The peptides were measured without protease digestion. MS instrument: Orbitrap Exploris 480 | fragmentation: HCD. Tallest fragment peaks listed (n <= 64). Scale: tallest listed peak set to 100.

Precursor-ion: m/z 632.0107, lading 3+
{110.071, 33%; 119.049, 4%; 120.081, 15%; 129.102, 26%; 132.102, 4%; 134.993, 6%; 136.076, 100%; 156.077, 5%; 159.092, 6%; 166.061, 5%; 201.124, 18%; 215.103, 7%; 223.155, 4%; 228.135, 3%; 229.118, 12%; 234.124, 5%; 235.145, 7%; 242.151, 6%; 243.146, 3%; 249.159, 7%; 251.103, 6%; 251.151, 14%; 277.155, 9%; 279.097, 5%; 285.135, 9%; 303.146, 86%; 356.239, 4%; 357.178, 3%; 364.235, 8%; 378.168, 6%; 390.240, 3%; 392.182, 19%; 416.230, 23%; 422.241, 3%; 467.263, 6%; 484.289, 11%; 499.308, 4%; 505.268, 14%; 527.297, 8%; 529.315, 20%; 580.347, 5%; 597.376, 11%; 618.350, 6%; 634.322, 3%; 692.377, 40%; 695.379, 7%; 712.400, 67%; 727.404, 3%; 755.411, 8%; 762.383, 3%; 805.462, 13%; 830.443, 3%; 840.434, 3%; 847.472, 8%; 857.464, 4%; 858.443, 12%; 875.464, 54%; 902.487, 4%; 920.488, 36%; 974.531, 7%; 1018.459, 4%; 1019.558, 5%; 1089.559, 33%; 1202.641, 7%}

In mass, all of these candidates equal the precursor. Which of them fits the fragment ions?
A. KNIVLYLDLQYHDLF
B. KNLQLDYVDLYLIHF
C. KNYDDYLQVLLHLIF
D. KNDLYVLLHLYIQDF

Answer: B, KNLQLDYVDLYLIHF. Matched b and y ions by option: 1 for A, 15 for B, 2 for C and 2 for D.

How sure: very high, 99%
Annotated peaks:
- 110.071: imm. H
- 120.081: imm. F
- 136.076: imm. Y
- 201.124: int. LD-CO
- 215.103: int. VD
- 223.155: int. IH-CO
- 228.135: int. NL
- 229.118: int. LD
- 242.151: int. LQ
- 243.146: b2
- 249.159: int. LY-CO
- 251.103: int. DY-CO
- 251.151: int. IH
- 277.155: int. LY
- 279.097: int. DY
- 285.135: y2-H2O
- 303.146: y2
- 357.178: int. QLD
- 364.235: int. LIH
- 378.168: int. DYV
- 390.240: int. LYL
- 392.182: int. LDY
- 416.230: y3
- 467.263: b4-NH3
- 484.289: b4
- 505.268: int. DLYL
- 527.297: int. YLIH
- 529.315: y4
- 580.347: b5-NH3
- 597.376: b5
- 692.377: y5
- 695.379: b6-NH3
- 712.400: b6
- 805.462: y6
- 847.472: a7
- 858.443: b7-NH3
- 875.464: b7
- 902.487: y7-H2O
- 920.488: y7
- 974.531: b8
- 1019.558: y8
- 1089.559: b9
- 1202.641: b10